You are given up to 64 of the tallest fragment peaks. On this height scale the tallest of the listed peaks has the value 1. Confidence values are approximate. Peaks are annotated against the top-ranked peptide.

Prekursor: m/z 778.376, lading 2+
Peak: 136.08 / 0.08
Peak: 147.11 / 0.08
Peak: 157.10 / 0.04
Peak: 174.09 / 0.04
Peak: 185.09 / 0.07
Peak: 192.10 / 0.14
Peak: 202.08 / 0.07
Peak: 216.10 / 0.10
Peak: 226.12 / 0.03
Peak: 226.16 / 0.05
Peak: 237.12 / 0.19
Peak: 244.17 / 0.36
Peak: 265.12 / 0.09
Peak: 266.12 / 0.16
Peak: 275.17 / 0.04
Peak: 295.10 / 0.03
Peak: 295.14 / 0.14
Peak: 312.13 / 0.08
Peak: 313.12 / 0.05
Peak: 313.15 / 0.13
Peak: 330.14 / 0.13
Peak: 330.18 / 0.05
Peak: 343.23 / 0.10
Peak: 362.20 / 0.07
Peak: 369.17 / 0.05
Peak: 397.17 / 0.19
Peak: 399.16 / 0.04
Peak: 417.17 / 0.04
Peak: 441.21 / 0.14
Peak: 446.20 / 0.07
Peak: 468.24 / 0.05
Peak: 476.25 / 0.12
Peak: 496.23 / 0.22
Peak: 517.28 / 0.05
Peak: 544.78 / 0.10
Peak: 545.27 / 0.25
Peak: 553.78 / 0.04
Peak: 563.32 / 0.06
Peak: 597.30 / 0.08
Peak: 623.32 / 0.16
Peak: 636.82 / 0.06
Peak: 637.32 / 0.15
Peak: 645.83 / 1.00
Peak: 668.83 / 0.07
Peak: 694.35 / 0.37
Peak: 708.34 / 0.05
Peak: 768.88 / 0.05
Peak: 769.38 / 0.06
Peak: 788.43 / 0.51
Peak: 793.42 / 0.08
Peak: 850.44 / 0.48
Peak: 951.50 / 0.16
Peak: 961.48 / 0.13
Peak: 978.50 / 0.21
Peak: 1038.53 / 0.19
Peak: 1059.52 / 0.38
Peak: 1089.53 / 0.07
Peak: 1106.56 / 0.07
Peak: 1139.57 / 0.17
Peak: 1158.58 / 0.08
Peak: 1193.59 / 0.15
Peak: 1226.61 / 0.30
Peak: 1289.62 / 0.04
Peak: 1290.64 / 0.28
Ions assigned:
- 147.11: y1 +K
- 244.17: y2 +P
- 343.23: y3 +V
- 563.32: y5 +GY
- 788.43: y7 +PQ
- 951.50: y8 +Y
- 476.25: y8^2+
- 1038.53: y9 +S
- 1139.57: y10 +T
- 1226.61: y11 +S
- 202.08: b2 +NS
- 330.14: b3 +Q
- 417.17: b4 +S
- 226.16: y2-H2O
- 668.83: y12-H2O^2+
- 312.13: b3-H2O
- 313.12: b3-NH3
- 399.16: b4-H2O
- 174.09: a2
- 769.38: parent-H2O^2+
- 446.20: internal-YPQG
- 545.27: internal-PQGYV
- 136.08: immonium Y
First choice: NSQSTSYPQGYVPK
Assignment confidence: almost certain, 99%
Elemental formula: C68H102N18O24 | Monoisotopic mass: 1554.7314 Da | Matched intensity: 34% | Cleavages seen: 10 of 13 | Protein: Large ribosomal subunit protein bL21m (Mrpl21, G3IEZ6) | Residues: 44-57 | Order taken from the database: N1-S2, P8-Q9, G10-Y11

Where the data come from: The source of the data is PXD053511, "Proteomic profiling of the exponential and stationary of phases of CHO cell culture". Organism(s): Cricetulus griseus. Digestion: trypsin. The mass spectrometer used was Orbitrap Eclipse, with HCD as the fragmentation method.